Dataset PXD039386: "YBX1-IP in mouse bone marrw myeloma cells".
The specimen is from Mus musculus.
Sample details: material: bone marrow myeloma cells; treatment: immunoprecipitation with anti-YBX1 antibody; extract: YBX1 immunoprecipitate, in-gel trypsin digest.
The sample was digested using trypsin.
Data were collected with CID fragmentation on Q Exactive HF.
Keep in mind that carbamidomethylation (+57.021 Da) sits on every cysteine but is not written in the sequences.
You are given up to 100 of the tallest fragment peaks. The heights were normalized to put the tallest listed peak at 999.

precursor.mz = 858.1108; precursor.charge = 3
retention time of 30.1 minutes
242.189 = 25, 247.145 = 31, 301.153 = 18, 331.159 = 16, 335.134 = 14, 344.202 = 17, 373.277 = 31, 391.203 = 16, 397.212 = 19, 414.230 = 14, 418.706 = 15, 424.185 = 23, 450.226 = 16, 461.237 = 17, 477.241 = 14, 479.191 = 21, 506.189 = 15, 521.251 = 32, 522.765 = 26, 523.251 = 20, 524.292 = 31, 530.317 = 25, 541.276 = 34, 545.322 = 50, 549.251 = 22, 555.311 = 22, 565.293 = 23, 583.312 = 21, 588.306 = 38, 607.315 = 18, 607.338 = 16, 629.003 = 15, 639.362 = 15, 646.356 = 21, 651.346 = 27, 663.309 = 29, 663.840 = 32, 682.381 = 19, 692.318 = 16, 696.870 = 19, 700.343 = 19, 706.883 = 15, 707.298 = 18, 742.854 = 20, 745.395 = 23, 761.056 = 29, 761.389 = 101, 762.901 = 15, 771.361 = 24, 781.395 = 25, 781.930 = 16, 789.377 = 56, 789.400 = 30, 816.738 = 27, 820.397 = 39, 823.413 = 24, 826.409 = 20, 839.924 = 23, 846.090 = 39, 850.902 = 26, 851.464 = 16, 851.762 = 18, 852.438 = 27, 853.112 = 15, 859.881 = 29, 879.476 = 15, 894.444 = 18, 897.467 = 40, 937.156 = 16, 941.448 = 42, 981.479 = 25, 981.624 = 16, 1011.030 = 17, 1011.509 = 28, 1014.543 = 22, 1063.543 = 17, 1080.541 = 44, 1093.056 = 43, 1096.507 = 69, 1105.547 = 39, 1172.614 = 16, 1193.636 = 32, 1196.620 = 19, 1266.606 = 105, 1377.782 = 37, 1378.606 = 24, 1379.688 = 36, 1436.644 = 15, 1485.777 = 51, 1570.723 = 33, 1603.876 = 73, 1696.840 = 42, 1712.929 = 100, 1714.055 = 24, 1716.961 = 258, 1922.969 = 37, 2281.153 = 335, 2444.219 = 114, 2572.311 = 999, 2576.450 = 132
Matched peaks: 545.322 y4, 823.413 y6 +YD, 894.444 y7 +A, 981.479 y8 +S, 1096.507 y9 +D, 1266.606 y11 +GI, 1379.688 y12 +L, 1011.030 y18²⁺, 2281.153 y20 +PY, 761.056 y20³⁺, 2444.219 y21 +Y, 651.346 b5, 879.476 b7 +EV, 1080.541 b9 +NS, 1193.636 b10 +I, 839.924 b15²⁺, 781.395 y14-H2O²⁺, 588.306 b10-H2O²⁺, 852.438 parent-NH3³⁺, 2572.311 parent, 301.153 int VNS
Peptide candidates:
* KYPYVEVNSILGIDSAYDQNRK: 99%
Modified residues: none
Chemical formula: C115H178N30O37
Mass error: +5.3 ppm
Explained intensity: 46%
Cleavages seen: 13 of 21
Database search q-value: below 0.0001
Taxon: Mus musculus
Residues the ladder does not order: P3-Y4, E6-V7, N8-S9, G12-I13, Y17-D18, Q19-K22